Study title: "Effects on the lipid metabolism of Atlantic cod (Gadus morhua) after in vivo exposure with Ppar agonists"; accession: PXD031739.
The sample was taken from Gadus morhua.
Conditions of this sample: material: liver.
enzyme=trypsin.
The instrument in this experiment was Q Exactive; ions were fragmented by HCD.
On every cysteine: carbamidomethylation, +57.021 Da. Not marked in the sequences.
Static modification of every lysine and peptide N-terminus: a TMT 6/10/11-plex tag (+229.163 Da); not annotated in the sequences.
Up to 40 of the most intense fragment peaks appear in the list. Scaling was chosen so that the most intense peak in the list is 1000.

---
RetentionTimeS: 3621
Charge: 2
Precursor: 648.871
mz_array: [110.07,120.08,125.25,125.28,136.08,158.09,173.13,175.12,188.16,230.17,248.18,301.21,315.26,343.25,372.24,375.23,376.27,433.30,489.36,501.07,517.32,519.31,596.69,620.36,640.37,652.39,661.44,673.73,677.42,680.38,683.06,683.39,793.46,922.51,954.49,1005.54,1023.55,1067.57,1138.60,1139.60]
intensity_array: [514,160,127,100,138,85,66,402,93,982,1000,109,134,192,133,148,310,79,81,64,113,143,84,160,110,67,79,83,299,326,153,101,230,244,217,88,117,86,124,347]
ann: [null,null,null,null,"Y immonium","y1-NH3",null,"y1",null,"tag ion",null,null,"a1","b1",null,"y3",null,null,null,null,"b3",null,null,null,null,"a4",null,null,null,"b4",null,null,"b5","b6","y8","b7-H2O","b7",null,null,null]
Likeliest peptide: LSSYLETVR (very high, 99%)
Chemical formula: C55[13C]4H98N13[15N]O18
Share of listed intensity explained: 43%